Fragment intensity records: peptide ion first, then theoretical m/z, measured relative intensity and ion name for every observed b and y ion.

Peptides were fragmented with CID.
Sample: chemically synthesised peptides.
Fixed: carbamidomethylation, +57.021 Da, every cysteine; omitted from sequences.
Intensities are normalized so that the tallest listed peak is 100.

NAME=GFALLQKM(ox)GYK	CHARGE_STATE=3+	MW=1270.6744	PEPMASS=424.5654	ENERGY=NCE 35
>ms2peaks
205.097/8 b2
276.134/2 b3
442.239/5 y7(2+)
498.781/6 y8(2+)
502.302/1 b5
534.299/100 y9(2+)

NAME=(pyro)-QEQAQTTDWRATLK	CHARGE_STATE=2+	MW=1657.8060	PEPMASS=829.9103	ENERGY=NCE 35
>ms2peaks
241.082/4 b2
260.197/2 y2
361.245/2 y3
369.140/45 b3
432.282/9 y4
440.178/25 b4
495.772/1 y8(2+)
546.296/5 y9(2+)
568.236/11 b5
588.383/15 y5
610.325/6 y10(2+)
614.273/2 b10(2+)
645.844/25 y11(2+)
669.284/27 b6
709.873/13 y12(2+)
756.857/9 b13(2+)
770.332/8 b7
774.462/100 y6
889.489/18 y7
990.537/20 y8
1071.438/3 b9
1091.584/42 y9
1219.643/9 y10
1227.539/9 b10
1290.680/4 y11
1298.576/4 b11
1399.624/14 b12
1512.708/20 b13

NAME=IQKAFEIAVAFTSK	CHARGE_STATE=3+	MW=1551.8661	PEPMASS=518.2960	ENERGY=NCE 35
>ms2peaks
185.626/4 b3(2+)
234.145/3 y2
242.150/10 b2
277.153/4 y5(2+)
294.679/2 b5(2+)
326.687/10 y6(2+)
335.193/6 y3
359.200/8 b6(2+)
362.205/9 y7(2+)
370.245/5 b3
415.742/35 b7(2+)
418.747/8 y8(2+)
441.282/3 b4
451.261/59 b8(2+)
482.261/50 y4
483.269/13 y9(2+)
500.795/35 b9(2+)
536.313/12 b10(2+)
553.298/94 y5
588.350/4 b5
609.848/3 b11(2+)
652.366/100 y6
656.369/29 y12(2+)
660.372/8 b12(2+)
703.888/2 b13(2+)
717.393/22 b6
720.398/12 y13(2+)
723.404/66 y7
830.477/18 b7
836.488/6 y8
901.514/16 b8
1000.583/1 b9

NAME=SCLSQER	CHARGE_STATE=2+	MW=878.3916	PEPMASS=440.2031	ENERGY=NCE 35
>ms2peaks
175.119/3 y1
248.070/43 b2
304.162/7 y2
361.154/19 b3
396.687/10 y6(2+)
432.220/10 y3
448.186/2 b4
519.252/66 y4
576.245/3 b5
632.336/100 y5
705.287/2 b6

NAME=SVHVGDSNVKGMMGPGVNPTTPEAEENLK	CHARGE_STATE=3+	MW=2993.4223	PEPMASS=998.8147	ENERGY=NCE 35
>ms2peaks
324.167/6 b3
374.240/3 y3
423.235/9 b4
448.217/2 b9(2+)
465.232/2 y8(2+)
480.257/3 b5
503.282/4 y4
566.280/1 y10(2+)
595.283/8 b6
606.296/3 b12(2+)
614.806/7 y11(2+)
632.325/5 y5
671.816/4 b13(2+)
682.315/5 b7
700.326/6 b14(2+)
703.362/7 y6
721.362/3 y13(2+)
748.853/2 b15(2+)
749.873/3 y14(2+)
777.364/4 b16(2+)
796.358/5 b8
798.399/28 y15(2+)
826.898/100 b17(2+)
832.405/3 y7
883.919/100 b18(2+)
892.430/8 y17(2+)
895.427/19 b9
929.457/74 y8
932.446/9 b19(2+)
957.950/4 y18(2+)
982.969/13 b20(2+)
986.461/3 y19(2+)
1023.522/6 b10
1030.505/12 y9
1033.493/39 b21(2+)
1050.509/13 y20(2+)
1080.543/2 b11
1082.020/2 b22(2+)
1100.043/4 y21(2+)
1131.553/7 y10
1146.541/5 b23(2+)
1157.064/6 y22(2+)
1182.060/8 b24(2+)
1200.580/24 y23(2+)
1211.584/12 b12
1228.606/98 y11
1246.581/4 b25(2+)
1258.094/9 y24(2+)
1286.604/79 y25(2+)
1336.139/29 y26(2+)
1342.649/66 y12
1368.124/2 b27(2+)
1399.646/13 b14
1404.668/4 y27(2+)
1424.666/7 b28(2+)
1441.717/4 y13
1498.738/1 y14
1595.791/4 y15
1652.813/12 y16
1766.831/1 b18
1783.853/1 y17